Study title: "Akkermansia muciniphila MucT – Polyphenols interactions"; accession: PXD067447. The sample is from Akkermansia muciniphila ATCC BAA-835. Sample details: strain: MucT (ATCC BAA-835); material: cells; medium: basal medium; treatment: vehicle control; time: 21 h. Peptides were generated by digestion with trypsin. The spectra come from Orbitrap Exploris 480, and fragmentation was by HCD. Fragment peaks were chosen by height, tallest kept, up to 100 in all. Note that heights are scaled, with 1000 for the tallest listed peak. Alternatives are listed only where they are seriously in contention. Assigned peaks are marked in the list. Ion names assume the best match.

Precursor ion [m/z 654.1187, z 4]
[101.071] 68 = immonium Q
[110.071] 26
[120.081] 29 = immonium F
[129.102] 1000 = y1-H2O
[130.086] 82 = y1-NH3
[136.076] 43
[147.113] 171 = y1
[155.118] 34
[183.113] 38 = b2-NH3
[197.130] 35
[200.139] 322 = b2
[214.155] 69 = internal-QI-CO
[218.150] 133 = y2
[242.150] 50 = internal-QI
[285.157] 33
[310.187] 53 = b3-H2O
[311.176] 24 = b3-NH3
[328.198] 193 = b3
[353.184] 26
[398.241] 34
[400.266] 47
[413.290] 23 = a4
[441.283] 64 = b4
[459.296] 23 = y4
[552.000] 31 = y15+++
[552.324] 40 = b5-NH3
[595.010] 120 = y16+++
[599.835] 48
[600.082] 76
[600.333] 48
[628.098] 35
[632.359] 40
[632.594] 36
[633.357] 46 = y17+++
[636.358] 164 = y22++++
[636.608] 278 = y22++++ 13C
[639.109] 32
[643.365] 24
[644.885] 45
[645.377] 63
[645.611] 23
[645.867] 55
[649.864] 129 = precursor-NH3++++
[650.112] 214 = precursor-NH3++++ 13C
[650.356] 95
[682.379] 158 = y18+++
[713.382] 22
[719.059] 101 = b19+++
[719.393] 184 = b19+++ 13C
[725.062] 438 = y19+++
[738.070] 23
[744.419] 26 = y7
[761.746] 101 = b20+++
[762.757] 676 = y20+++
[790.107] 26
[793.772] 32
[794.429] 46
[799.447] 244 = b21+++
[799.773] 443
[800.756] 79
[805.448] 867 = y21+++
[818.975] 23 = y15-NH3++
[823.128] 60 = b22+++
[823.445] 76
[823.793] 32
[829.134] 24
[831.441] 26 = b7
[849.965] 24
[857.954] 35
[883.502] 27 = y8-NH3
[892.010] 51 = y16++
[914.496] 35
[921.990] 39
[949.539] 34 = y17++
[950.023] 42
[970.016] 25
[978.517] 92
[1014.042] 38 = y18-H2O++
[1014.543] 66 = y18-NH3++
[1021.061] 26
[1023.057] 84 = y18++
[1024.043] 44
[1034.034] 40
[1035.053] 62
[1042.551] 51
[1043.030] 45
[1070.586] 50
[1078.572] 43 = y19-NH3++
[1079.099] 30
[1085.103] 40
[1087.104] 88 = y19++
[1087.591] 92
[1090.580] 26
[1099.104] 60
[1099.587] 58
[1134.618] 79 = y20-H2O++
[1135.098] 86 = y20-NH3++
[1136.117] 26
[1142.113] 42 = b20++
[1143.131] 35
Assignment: AKQIQFDETARQALLRGVEQIAK
Posterior probability: 99%
Next best: n/a
PTMs: none
Formula: C114H193N35O35
Calculated monoisotopic mass: 2612.4398 Da
Bond coverage: 13 of 22
From protein: Chaperonin GroEL (groEL, B2UKV8)
Protein positions: 2-24
Species: Akkermansia muciniphila